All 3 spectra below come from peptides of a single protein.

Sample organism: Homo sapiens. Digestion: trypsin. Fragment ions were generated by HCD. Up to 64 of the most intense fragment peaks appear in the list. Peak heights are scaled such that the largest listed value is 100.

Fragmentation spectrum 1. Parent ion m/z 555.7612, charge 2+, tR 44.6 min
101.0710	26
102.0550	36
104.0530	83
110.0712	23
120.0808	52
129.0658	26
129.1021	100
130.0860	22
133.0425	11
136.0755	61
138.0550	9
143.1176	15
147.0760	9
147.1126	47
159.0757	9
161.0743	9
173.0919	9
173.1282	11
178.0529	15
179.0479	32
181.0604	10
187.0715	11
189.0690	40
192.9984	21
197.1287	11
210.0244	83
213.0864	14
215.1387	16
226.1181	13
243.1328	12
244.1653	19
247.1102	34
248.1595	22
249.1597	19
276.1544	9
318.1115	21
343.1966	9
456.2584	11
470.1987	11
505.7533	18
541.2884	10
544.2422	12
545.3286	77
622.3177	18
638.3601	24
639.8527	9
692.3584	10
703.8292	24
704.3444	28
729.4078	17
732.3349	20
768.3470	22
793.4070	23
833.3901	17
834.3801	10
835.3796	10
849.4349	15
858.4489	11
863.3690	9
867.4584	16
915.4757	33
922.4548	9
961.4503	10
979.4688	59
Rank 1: MGETM(+15.99)PSITK
Certainty: 99%
Explained peaks: 147.1126 y1, 248.1595 y2, 545.3286 y5, 692.3584 y6, 793.4070 y7, 922.4548 y8, 979.4688 y9, 189.0690 b2, 318.1115 b3, 863.3690 b8, 129.1021 y1-18, 130.0860 y1-17, 915.4757 y9-64, 161.0743 a2, 102.0550 imm. E, 104.0530 imm. M

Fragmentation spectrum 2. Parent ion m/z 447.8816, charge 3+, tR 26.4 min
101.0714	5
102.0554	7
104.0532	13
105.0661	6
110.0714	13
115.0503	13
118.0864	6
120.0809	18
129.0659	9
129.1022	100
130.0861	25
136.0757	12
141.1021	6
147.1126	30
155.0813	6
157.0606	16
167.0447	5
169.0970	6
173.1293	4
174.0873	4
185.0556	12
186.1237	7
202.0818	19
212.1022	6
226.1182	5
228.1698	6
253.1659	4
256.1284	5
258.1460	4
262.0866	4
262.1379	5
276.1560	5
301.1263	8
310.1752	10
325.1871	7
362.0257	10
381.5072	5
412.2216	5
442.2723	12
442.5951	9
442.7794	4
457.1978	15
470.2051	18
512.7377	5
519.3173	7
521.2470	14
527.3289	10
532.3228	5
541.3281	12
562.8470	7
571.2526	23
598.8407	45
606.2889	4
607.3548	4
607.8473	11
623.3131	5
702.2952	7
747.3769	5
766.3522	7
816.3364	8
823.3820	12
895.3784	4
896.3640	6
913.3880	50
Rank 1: SNVKPNMTC(+57.02)YK
Certainty: 99%
Explained peaks: 147.1126 y1, 310.1752 y2, 470.2051 y3, 571.2526 y4, 702.2952 y5, 816.3364 y6, 913.3880 y7, 457.1978 y7^2, 521.2470 y8^2, 202.0818 b2, 129.1022 y1-18, 130.0861 y1-17, 895.3784 y7-18, 896.3640 y7-17, 185.0556 b2-17, 412.2216 b4-17, 623.3131 b6-17, 174.0873 a2, 104.0532 imm. M, 136.0757 imm. Y

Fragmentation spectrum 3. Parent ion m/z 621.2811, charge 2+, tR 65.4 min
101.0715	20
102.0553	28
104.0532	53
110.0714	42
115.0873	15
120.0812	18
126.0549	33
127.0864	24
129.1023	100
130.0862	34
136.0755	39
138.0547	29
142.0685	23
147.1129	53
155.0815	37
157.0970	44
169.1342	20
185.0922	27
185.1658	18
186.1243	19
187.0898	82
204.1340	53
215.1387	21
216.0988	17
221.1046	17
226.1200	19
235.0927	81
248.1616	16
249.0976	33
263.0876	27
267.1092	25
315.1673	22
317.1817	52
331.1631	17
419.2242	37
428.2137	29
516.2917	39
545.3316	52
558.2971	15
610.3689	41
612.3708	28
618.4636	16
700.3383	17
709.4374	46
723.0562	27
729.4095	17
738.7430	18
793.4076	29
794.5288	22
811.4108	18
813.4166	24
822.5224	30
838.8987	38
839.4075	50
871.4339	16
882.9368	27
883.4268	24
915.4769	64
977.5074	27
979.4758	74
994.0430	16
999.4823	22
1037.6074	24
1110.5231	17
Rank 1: MMGETM(+15.99)PSITK
Certainty: 99%
Explained peaks: 147.1129 y1, 248.1616 y2, 545.3316 y5, 793.4076 y7, 979.4758 y9, 1110.5231 y10, 263.0876 b2, 129.1023 y1-18, 130.0862 y1-17, 729.4095 y7-64, 915.4769 y9-64, 235.0927 a2, 102.0553 imm. E, 104.0532 imm. M

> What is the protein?
Methylmalonate-semialdehyde/malonate-semialdehyde dehydrogenase [acylating], mitochondrial (ALDH6A1, Q02252).

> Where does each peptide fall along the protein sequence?
MMGETMPSITK (155-165), MGETMPSITK (156-165), SNVKPNMTCYK (405-415).

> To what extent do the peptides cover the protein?
Residues covered: 22; residues in the protein: 535; coverage: 4%.